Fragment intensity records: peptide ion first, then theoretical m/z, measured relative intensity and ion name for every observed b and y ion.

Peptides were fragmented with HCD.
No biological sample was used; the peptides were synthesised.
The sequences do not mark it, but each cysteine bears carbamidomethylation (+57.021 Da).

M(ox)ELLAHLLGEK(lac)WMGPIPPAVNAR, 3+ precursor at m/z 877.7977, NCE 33
175.119	16	y1
277.085	4	b2
314.182	8	y6^2+
362.709	56	y7^2+
390.169	9	b3
530.305	4	y5
627.357	12	y6
711.349	7	b6
724.410	100	y7
755.392	4	b12^2+
824.433	9	b7
934.547	39	y9
937.518	12	b8
991.568	64	y10
994.539	5	b9
1122.609	22	y11
1123.582	22	b10
1308.688	5	y12
1323.698	19	b11
1509.777	4	b12

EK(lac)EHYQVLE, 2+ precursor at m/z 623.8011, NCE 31
148.060	100	y1
261.145	87	y2
330.166	6	b2
360.213	3	y3
444.198	45	b6^2+
459.209	6	b3
493.733	7	b7^2+
550.275	8	b8^2+
596.267	18	b4
759.331	30	b5
788.394	1	y6
887.389	81	b6
986.458	74	b7
1099.542	9	b8

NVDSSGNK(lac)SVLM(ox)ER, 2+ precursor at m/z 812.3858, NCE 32
175.119	29	y1
214.119	100	b2
304.162	21	y2
329.146	36	b3
416.178	8	b4
451.197	39	y3
475.752	1	y7^2+
503.210	2	b5
532.774	2	y8^2+
560.231	5	b6
561.285	2	y9^2+
564.281	49	y4
587.291	1	b11^2+
604.801	2	y10^2+
648.317	1	y11^2+
663.349	26	y5
674.274	2	b7
705.830	2	y12^2+
750.381	77	y6
874.390	8	b8
950.498	23	y7
961.422	4	b9
1060.491	1	b10
1064.541	15	y8
1121.562	30	y9
1173.575	2	b11
1208.594	34	y10
1295.626	31	y11
1320.610	1	b12
1410.653	54	y12

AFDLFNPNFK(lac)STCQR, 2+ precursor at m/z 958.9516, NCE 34
175.119	16	y1
219.113	24	b2
303.178	5	y2
334.140	100	b3
447.224	16	b4
594.292	3	b5
805.388	2	b7

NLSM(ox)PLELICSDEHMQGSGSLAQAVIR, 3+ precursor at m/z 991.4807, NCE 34
175.119	100	y1
228.134	69	b2
288.203	18	y2
315.166	26	b3
387.271	9	y3
458.309	15	y4
586.367	16	y5
657.404	12	y6
727.880	18	y14^2+
770.488	15	y7
914.542	23	y9
1001.574	10	y10
1058.595	71	y11
1186.654	58	y12
1317.694	59	y13
1454.753	19	y14
1583.796	12	y15
1785.855	13	y17

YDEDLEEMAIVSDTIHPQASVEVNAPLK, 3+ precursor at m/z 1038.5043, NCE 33
147.113	31	y1
260.197	12	y2
279.098	40	b2
357.250	72	y3
408.140	17	b3
523.167	26	b4
542.330	16	y5
641.398	17	y6
695.378	22	y13^2+
903.473	27	y17^2+
953.007	39	y18^2+
1009.549	16	y19^2+
1045.068	24	y20^2+
1239.631	14	y23^2+
1252.690	100	y12
1389.749	28	y13
1805.939	19	y17

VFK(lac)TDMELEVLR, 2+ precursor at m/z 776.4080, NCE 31
175.119	41	y1
247.144	16	b2
288.203	14	y2
387.271	12	y3
445.244	1	y7^2+
447.260	37	b3
516.314	15	y4
548.308	11	b4
553.282	4	y9^2+
629.398	15	y5
653.340	6	y10^2+
726.874	2	y11^2+
758.441	19	y6
794.375	2	b6
889.481	23	y7
923.418	2	b7
1004.508	44	y8
1105.556	100	y9
1305.672	20	y10
1377.697	1	b11
1452.740	1	y11

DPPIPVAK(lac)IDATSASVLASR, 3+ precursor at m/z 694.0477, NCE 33
175.119	28	y1
213.087	36	b2
262.151	14	y2
310.140	89	b3
333.188	33	y3
423.224	71	b4
445.753	12	b8^2+
446.272	52	y4
520.277	3	b5
545.341	30	y5
619.345	10	b6
632.373	84	y6
690.382	26	b7
703.410	63	y7
790.442	100	y8
829.460	9	y16^2+
874.477	3	b17^2+
890.498	58	b8
891.489	90	y9
962.527	32	y10
1003.582	16	b9
1077.553	76	y11
1118.609	5	b10
1189.646	8	b11
1190.638	35	y12
1390.754	5	y13
1461.791	5	y14

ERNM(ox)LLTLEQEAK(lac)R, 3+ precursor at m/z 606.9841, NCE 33
175.119	100	y1
274.118	14	b4^2+
330.660	9	b5^2+
375.235	19	y2
437.726	18	b7^2+
446.272	61	y3
547.229	30	b4
575.315	65	y4
660.313	44	b5
687.340	8	b11^2+
703.373	92	y5
773.397	34	b6
832.416	95	y6
874.445	42	b7
945.500	39	y7
987.529	25	b8
1046.548	47	y8
1116.572	17	b9